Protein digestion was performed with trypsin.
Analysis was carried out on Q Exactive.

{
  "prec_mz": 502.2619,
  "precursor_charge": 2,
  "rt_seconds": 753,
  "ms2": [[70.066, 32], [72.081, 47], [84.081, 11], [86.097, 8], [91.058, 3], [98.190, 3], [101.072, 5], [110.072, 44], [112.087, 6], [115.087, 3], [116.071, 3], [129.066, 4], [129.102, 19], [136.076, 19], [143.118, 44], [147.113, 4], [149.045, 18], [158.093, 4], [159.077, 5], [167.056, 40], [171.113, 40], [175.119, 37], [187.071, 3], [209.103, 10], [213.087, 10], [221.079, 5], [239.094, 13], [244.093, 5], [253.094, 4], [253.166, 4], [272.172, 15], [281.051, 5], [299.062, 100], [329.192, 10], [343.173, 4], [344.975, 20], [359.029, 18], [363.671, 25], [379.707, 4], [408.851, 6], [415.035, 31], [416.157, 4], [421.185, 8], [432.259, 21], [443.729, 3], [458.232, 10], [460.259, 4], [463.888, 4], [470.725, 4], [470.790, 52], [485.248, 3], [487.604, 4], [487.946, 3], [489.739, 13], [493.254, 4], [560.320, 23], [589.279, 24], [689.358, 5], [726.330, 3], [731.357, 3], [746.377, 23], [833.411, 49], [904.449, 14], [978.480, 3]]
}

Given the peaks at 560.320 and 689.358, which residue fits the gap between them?
Difference 129.038, in line with glutamate (E) (residue mass 129.043).

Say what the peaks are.
175.119 [y1 +R] | 432.259 [y4 +GSL] | 560.320 [y5 +Q] | 689.358 [y6 +E] | 746.377 [y7 +G] | 833.411 [y8 +S] | 904.449 [y9 +A] | 171.113 [b2 +VA] | 158.093 [y1-NH3] | 143.118 [a2] | 493.254 [precursor-H2O++] | 72.081 [immonium V] | 86.097 [immonium L/I] | 101.072 [immonium Q] | 112.087 [immonium R-NH3]

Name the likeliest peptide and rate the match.
VASGEQGSLR
Probability correct: 99%
Could also be: none found

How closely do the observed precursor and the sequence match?
We calculate m/z 502.2620, so the error is -0.2 ppm.